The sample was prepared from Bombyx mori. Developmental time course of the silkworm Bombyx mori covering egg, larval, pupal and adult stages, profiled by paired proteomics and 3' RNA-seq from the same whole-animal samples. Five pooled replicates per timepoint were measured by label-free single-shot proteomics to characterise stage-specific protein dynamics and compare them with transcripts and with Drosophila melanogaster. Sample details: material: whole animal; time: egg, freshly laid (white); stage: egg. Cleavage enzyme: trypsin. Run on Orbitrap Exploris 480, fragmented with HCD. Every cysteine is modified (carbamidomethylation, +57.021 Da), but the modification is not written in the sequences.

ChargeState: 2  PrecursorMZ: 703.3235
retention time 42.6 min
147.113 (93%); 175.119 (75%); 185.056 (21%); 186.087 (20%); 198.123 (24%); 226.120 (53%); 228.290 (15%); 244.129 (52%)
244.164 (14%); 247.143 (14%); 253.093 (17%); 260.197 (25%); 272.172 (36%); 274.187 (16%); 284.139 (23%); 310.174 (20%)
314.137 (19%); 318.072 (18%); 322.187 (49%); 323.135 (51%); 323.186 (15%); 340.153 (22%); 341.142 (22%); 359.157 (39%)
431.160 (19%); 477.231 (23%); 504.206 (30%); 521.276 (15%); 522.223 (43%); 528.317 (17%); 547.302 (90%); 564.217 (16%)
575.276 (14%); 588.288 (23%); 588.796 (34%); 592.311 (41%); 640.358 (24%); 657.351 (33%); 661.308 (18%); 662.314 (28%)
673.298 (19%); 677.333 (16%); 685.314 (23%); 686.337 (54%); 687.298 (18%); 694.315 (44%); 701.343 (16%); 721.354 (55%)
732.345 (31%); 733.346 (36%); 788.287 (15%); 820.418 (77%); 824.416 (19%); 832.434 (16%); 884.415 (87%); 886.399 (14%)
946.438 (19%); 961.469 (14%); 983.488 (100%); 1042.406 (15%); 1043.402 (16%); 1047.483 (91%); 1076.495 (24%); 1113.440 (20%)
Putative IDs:
1. DN[Deamidated]KYYEANM[Oxidation]IK - high
Modifications: deamidation on N2 and oxidation on M9
Theoretical neutral mass: 1404.6231 Da
Mass error: +6.6 ppm
Explained intensity: 40%
Backbone bonds with an ion: 8 of 10
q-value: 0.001
Measured neutral mass: 1404.632 Da
Stretches of unproven order: D1-N2, N8-M9
Ions assigned: 147.113 y1, 260.197 y2, 341.142 b3-H2O, 359.157 b3, 504.206 b4-H2O, 521.276 y4, 522.223 b4, 528.317 y5-CH4SO, 575.276 y5-NH3, 588.288 y9(2+), 592.311 y5, 694.315 precursor-H2O(2+), 721.354 y6, 820.418 y7-CH4SO, 884.415 y7, 983.488 y8-CH4SO, 1047.483 y8